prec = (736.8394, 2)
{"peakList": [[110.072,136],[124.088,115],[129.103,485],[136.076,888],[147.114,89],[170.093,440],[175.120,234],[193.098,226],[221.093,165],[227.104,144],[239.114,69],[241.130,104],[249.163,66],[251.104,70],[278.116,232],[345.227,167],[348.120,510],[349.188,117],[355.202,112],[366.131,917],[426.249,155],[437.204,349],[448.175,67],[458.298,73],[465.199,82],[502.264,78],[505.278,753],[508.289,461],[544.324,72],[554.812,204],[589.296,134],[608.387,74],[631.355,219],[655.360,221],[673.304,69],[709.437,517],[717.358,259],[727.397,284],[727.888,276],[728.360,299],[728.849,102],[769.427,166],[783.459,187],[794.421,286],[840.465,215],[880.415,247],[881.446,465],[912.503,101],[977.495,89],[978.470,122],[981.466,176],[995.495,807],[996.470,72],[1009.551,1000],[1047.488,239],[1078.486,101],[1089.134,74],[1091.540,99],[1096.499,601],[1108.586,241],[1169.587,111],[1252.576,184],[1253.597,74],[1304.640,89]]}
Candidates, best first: {"GYGVDTYQEDLGR": 0.99}
Modifications: none
Molecular formula: C63H93N17O24
Calculated mass: 1471.6579 Da
Precursor mass error: +4.3 ppm
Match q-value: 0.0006
Protein: Phosphoribosylformylglycinamidine cyclo-ligase (purM, A0A1M6IVA6)
Position in protein: 209-221
Observed mass: 1471.664 Da
Cleavage: one end was not made by the enzyme
Stretches of unproven order: G1-Y2, E9-D10, L11-G12
Labelled peaks:
| m/z | ion |
|---|---|
| 175.120 | y1 |
| 345.227 | y3 |
| 589.296 | y5 |
| 717.358 | y6 |
| 880.415 | y7 |
| 981.466 | y8 |
| 1096.499 | y9 |
| 1252.576 | y11 |
| 221.093 | b2 |
| 278.116 | b3 |
| 1078.486 | y9-H2O |
| 193.098 | a2 |
| 136.076 | Imm-Y |

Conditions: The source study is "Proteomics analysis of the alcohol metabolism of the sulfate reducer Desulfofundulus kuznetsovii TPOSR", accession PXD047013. Species: Desulfofundulus sp. TPOSR. Conditions of this sample: strain: TPOSR (DSM 110707); genome: GCF_011393055.1; material: cells; treatment: lactate (20 mM) as electron donor; time: mid-exponential phase. The enzyme used for digestion was trypsin. Setup: Orbitrap Exploris 480, HCD.